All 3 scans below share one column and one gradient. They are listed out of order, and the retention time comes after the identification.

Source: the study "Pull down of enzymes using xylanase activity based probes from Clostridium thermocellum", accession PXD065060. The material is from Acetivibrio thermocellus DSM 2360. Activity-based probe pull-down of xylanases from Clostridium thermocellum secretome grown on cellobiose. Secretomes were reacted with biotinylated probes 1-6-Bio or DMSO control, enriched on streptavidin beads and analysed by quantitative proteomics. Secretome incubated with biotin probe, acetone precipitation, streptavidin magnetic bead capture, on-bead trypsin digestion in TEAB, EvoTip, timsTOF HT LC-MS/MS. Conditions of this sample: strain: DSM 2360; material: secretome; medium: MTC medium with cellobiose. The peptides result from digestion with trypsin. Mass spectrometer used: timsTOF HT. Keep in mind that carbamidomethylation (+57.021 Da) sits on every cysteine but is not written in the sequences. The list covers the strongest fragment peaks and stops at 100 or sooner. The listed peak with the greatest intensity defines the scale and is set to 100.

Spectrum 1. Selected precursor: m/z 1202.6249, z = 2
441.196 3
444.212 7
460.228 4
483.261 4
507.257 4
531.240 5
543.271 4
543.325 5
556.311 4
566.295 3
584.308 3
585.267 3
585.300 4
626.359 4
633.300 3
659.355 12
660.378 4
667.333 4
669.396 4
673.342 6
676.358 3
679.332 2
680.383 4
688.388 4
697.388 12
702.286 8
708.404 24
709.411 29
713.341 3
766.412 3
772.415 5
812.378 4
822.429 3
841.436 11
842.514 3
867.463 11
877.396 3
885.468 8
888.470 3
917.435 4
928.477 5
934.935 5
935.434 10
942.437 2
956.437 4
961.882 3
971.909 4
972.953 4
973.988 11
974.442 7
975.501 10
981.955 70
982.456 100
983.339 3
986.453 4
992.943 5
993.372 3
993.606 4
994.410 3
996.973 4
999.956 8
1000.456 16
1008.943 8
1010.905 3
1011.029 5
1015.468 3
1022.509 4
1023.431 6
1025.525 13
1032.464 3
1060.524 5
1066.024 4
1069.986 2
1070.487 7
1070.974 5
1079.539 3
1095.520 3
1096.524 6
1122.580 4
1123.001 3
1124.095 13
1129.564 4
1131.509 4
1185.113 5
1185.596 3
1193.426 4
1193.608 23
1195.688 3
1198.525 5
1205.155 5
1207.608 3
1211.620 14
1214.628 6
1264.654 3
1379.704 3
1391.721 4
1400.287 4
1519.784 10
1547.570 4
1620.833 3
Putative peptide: SAPQVTLSTPSAAPAPSPAPAQETK (secure)
Ions assigned: y12+ = 1193.608 | b13+ = 1211.620 | y10+ = 1025.525 | y14-H2O++ = 659.355 | b7+ = 697.388 | y8+ = 841.436 | b9-H2O+ = 867.463 | y16+ = 1519.784 | b9+ = 885.468 | y6+ = 673.342 | y9+ = 928.477 | y21++ = 1011.029 | a6+ = 556.311 | b12-H2O+ = 1122.580 | b5+ = 483.261 | a7+ = 669.396 | b8-H2O+ = 766.412 | y13+ = 1264.654 | b15+ = 1379.704 | y11-NH3+ = 1079.539 | b6+ = 584.308 | b6-H2O+ = 566.295 | y17+ = 1620.833
Recorded at 6.0 min

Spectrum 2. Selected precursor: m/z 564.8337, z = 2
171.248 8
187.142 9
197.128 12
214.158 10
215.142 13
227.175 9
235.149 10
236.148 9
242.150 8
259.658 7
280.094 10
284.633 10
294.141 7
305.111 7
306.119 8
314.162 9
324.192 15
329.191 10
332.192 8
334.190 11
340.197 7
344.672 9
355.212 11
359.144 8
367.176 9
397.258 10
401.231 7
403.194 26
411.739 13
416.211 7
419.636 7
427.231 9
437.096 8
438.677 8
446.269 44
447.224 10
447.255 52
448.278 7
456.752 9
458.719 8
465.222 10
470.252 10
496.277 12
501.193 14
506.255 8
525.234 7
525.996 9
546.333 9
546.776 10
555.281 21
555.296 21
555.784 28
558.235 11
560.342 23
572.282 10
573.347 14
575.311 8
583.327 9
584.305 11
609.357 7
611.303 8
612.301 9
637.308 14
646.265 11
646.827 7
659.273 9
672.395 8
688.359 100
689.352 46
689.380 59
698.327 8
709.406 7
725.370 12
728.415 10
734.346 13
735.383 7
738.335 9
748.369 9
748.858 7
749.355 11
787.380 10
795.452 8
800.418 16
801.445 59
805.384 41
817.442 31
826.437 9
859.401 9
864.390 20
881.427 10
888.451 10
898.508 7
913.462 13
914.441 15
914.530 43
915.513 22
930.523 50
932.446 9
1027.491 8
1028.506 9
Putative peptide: TIIIN(deam)GALNAK (probable)
Ions assigned: y7+ = 688.359 | y8+ = 801.445 | y9+ = 914.530 | y6+ = 573.347 | b2+ = 215.142 | b2-H2O+ = 197.128 | a2+ = 187.142 | y3+ = 332.192 | y8++ = 401.231
Recorded at 6.8 min

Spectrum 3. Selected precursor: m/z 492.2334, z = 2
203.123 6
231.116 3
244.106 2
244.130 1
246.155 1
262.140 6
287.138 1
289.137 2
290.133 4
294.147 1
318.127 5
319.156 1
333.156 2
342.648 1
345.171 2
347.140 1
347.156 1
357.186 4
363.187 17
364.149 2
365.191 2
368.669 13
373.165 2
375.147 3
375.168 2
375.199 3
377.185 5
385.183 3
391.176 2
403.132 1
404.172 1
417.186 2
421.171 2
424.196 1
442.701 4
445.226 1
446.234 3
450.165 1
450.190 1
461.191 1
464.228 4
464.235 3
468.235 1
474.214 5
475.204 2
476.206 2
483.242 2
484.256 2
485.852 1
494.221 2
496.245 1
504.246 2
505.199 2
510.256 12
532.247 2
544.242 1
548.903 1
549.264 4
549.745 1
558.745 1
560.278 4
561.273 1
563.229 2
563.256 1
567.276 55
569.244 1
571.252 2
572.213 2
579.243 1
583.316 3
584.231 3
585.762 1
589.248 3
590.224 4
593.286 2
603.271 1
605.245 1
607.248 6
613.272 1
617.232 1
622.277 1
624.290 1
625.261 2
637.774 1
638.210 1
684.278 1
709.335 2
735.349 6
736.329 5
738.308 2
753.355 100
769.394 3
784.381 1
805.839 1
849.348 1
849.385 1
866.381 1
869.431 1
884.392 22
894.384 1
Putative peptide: VMWGFTDK (secure)
Ions assigned: y6+ = 753.355 | y5+ = 567.276 | y7+ = 884.392 | y3+ = 363.187 | y6-NH3++ = 368.669 | y4+ = 510.256 | y6-H2O+ = 735.349 | y2+ = 262.140 | a2+ = 203.123 | b4+ = 474.214 | y6++ = 377.185 | int. MW = 318.127 | y6-NH3+ = 736.329 | y7++ = 442.701 | int. MW-CO = 290.133 | y5-H2O+ = 549.264 | b2+ = 231.116 | int. MWG = 375.147 | int. WG = 244.106 | y3-H2O+ = 345.171 | int. GFTD = 421.171 | int. WGF = 391.176 | int. FTD = 364.149 | y7-H2O+ = 866.381 | y2-H2O+ = 244.130 | b5-H2O+ = 603.271
Recorded at 7.6 min